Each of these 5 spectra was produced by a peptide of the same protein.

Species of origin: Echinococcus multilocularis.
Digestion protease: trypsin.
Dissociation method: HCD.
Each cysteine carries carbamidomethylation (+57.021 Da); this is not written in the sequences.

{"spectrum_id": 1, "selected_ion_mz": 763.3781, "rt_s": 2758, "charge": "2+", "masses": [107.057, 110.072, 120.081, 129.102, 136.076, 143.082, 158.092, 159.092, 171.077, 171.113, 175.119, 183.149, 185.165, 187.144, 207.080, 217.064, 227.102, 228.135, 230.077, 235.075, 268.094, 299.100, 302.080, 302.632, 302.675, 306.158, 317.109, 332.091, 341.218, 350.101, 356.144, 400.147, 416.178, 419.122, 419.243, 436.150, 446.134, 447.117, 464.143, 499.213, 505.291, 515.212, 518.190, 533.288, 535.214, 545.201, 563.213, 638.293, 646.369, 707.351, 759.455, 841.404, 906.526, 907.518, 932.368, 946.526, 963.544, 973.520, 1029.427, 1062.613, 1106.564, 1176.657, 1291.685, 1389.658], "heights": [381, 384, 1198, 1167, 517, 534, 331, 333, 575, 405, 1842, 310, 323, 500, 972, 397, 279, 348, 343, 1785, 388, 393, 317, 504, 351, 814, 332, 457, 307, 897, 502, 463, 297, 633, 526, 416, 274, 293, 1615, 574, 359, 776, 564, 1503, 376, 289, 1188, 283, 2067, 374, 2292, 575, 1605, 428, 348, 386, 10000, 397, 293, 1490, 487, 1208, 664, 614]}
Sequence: M[Oxidation]SDNVGFLLNLMR
Confidence in the match: 0.99
Marked peaks: imm. F at 120.08, y1-17 at 158.09, b2-64 at 171.08, y1 at 175.12, a2 at 207.08, b2-18 at 217.06, int(LN) at 228.14, int(DN) at 230.08, b2 at 235.08, int(SDN-18) at 299.10, y2 at 306.16, int(SDN) at 317.11, b3-18 at 332.09, int(LLN) at 341.22, b3 at 350.10, b4-64 at 400.15, int(SDNV) at 416.18, y3 at 419.24, a4 at 436.15, b4-18 at 446.13, b4-17 at 447.12, b4 at 464.14, b5-64 at 499.21, y4 at 533.29, a5 at 535.21, b5-18 at 545.20, b5 at 563.21, y5 at 646.37, y6 at 759.46, y7 at 906.53, y8-17 at 946.53, y8 at 963.54, y9 at 1062.61, y10 at 1176.66, y11 at 1291.69

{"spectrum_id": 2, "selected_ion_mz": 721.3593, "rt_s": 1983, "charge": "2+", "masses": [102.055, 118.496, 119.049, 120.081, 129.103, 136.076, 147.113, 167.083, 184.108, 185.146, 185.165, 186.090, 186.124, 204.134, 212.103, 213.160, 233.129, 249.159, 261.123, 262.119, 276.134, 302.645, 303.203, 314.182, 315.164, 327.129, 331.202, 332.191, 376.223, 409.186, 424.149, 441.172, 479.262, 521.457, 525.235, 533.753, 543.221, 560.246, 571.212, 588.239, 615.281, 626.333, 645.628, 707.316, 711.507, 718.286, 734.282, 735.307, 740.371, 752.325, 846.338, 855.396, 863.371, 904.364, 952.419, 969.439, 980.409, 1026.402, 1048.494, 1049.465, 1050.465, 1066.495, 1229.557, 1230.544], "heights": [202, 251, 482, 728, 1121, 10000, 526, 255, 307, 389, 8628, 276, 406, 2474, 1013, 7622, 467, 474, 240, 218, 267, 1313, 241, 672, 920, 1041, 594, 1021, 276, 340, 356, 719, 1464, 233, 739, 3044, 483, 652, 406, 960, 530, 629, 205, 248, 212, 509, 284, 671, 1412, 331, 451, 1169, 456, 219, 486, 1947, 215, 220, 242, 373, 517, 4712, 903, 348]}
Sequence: VLYPNDNFFQGK
Confidence in the match: 0.99
Marked peaks: imm. F at 120.08, y1-18 at 129.10, imm. Y at 136.08, y1 at 147.11, int(PN-28) at 184.11, a2 at 185.17, y2-18 at 186.12, y2 at 204.13, int(PN) at 212.10, b2 at 213.16, int(YP-28) at 233.13, int(YP) at 261.12, int(NF) at 262.12, int(FQ) at 276.13, y3-18 at 314.18, y3-17 at 315.16, int(PND) at 327.13, y3 at 332.19, b3 at 376.22, int(NFF) at 409.19, int(PNDN) at 441.17, y4 at 479.26, y9-17^2 at 525.24, y9^2 at 533.75, int(PNDNF) at 588.24, y10^2 at 615.28, y5 at 626.33, int(PNDNFF) at 735.31, y6 at 740.37, y7 at 855.40, y8-17 at 952.42, y8 at 969.44, y9-18 at 1048.49, y9-17 at 1049.47, y9 at 1066.50, y10 at 1229.56

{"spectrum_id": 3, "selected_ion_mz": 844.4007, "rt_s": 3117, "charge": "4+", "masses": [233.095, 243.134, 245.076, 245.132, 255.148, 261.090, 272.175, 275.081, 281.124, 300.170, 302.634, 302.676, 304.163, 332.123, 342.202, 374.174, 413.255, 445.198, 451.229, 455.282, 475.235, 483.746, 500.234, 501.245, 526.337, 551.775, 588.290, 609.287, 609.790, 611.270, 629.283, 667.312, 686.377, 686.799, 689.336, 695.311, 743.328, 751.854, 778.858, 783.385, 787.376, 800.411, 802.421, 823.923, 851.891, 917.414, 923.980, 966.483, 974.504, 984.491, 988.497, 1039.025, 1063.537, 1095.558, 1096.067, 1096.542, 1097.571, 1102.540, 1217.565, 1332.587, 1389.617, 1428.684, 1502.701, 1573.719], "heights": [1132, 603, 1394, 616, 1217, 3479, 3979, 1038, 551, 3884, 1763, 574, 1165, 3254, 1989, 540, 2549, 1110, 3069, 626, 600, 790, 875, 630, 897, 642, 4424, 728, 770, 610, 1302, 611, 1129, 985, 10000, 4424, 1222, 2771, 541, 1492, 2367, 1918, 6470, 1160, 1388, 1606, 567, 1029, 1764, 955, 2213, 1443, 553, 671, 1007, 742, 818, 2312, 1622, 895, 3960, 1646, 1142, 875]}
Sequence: WLLLCNPSLSDEIMEALGDDNWITHFER
Confidence in the match: 0.99
Marked peaks: int(ME-28) at 233.10, int(EI) at 243.13, int(DE) at 245.08, int(IM) at 245.13, int(ME) at 261.09, a2 at 272.18, int(CN) at 275.08, b2 at 300.17, y2 at 304.16, int(EIM) at 374.17, b3 at 413.26, y3 at 451.23, int(PSLSD) at 500.23, int(LLCN) at 501.25, b4 at 526.34, y8^2 at 551.78, y4 at 588.29, y9^2 at 609.29, y9^2 M+1 at 609.79, b5 at 686.38, y11-17^2 at 686.80, y5 at 689.34, y11^2 at 695.31, y12^2 at 751.85, y13-17^2 at 778.86, b6-17 at 783.39, y13^2 at 787.38, b6 at 800.41, y6 at 802.42, y14^2 at 851.89, y15^2 at 917.41, b8-18 at 966.48, b8 at 984.49, y7 at 988.50, b9 at 1097.57, y8 at 1102.54, y9 at 1217.57, y10 at 1332.59, y11 at 1389.62, b12 at 1428.68, y12 at 1502.70

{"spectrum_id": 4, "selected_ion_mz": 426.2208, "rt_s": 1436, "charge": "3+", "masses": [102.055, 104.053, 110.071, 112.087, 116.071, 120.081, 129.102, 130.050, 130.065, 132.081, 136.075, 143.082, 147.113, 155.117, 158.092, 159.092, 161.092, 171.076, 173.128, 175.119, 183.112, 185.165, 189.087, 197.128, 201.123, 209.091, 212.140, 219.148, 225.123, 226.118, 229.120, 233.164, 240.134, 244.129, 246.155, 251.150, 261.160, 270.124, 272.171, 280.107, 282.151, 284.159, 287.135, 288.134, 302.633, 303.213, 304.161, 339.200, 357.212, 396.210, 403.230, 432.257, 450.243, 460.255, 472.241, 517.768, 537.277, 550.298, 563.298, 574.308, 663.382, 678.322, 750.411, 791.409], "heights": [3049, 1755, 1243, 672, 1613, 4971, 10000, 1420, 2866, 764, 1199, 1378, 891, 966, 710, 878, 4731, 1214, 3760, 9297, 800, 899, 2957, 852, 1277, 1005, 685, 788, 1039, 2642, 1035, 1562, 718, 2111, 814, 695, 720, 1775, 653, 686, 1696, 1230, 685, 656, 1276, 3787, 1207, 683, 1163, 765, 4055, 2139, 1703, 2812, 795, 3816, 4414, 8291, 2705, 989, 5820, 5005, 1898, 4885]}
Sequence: [Acetyl]-SLDKLDMEKR
Confidence in the match: 0.90
Marked peaks: a1 at 102.06, imm. M at 104.05, imm. R-17 at 112.09, b1 at 130.05, y1-17 at 158.09, y1 at 175.12, b2-18 at 225.12, y4^2 at 282.15, y2 at 303.21, int(LDK) at 357.21, y6^2 at 396.21, y3 at 432.26, y7^2 at 460.26, int(DKLD) at 472.24, y8^2 at 517.77, y4 at 563.30, y9^2 at 574.31, y5 at 678.32, y6 at 791.41
Probable second peptide in the scan: TSLFVER (2+, m/z 426.23): b2 at 189.09, y2 at 304.16, y3 at 403.23, y4 at 550.30, y5 at 663.38, y6 at 750.41

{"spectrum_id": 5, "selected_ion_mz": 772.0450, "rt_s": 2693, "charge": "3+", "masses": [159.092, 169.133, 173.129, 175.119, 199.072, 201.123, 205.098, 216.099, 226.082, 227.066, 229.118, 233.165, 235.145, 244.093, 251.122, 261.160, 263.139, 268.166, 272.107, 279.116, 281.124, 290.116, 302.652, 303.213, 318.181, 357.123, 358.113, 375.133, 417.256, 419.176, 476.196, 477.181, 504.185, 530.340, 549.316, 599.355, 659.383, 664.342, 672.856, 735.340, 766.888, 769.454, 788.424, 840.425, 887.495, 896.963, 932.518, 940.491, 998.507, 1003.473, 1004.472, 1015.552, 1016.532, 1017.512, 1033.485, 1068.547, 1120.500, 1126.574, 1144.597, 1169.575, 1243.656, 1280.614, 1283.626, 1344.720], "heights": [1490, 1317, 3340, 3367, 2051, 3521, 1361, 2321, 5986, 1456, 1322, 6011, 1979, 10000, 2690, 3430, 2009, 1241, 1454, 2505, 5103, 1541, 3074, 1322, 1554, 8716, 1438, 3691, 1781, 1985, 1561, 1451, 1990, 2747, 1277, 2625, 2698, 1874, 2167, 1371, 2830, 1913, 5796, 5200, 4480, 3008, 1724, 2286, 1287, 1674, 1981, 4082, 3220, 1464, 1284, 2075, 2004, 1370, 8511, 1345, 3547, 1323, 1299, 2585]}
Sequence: ENMFIFGMTVEQVEELNRK
Confidence in the match: 0.99
Marked peaks: int(TV-28) at 173.13, int(TV) at 201.12, int(FG) at 205.10, a2 at 216.10, b2-18 at 226.08, b2-17 at 227.07, int(VE) at 229.12, int(FI-28) at 233.17, b2 at 244.09, int(MF-28) at 251.12, int(FI) at 261.16, int(GMT-18) at 272.11, int(MF) at 279.12, int(GMT) at 290.12, y2 at 303.21, int(IFG) at 318.18, b3-18 at 357.12, b3 at 375.13, y3 at 417.26, b4-18 at 504.19, y4 at 530.34, y5 at 659.38, y11-17^2 at 664.34, y11^2 at 672.86, y13^2 at 766.89, y6 at 788.42, y14^2 at 840.43, y7 at 887.50, y15^2 at 896.96, y8 at 1015.55, y9-18 at 1126.57, y9 at 1144.60, y10 at 1243.66, y11 at 1344.72

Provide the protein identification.
Alpha-1,4 glucan phosphorylase (EmuJ_000501600, A0A068Y3L6).

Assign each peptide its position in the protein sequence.
SLDKLDMEKR (2-11), VLYPNDNFFQGK (280-291), WLLLCNPSLSDEIMEALGDDNWITHFER (488-515), MSDNVGFLLNLMR (522-534), ENMFIFGMTVEQVEELNRK (704-722).

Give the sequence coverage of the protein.
Coverage 10% (82/852 residues).